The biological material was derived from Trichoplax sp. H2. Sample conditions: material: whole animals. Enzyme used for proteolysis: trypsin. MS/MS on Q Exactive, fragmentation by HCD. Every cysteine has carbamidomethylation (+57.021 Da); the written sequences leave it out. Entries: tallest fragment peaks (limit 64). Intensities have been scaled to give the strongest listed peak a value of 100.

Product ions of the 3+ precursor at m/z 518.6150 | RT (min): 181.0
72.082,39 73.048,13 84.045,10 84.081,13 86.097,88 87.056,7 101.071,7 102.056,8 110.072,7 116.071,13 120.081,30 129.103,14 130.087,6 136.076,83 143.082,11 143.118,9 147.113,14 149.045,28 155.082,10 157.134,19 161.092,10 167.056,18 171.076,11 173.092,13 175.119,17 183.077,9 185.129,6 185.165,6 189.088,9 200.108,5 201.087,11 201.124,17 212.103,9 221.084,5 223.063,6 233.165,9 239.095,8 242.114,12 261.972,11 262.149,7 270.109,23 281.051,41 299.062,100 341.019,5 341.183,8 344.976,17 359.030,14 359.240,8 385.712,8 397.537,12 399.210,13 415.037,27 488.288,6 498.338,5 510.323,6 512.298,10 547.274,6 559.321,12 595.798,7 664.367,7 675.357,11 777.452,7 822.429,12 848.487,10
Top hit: [Acetyl]-SAIKDLNPNAEIAR
Confidence: very likely
Other possibilities: none
Modifications: acetylation on the N-terminus
Precursor error: +1.4 ppm
Intensity explained: 21%
Bond coverage: 6 of 13
Protein: T-complex protein 1 subunit zeta (TRIADDRAFT_38421, B3SAN6)
Position in protein: 2-15
Precursor neutral mass: 1552.823 Da
Stretches of unproven order: S1-A2, I3-N7, P8-N9, I12-A13
Peak labels: y1 = 175.119 | y3 = 359.240 | y4 = 488.288 | y5 = 559.321 | y7^2 = 385.712 | b2 = 201.087 | b2-H2O = 183.077 | a1 = 102.056 | a2 = 173.092 | E-H2O immonium = 84.045 | K-NH3 immonium = 84.081 | L/I immonium = 86.097 | N immonium = 87.056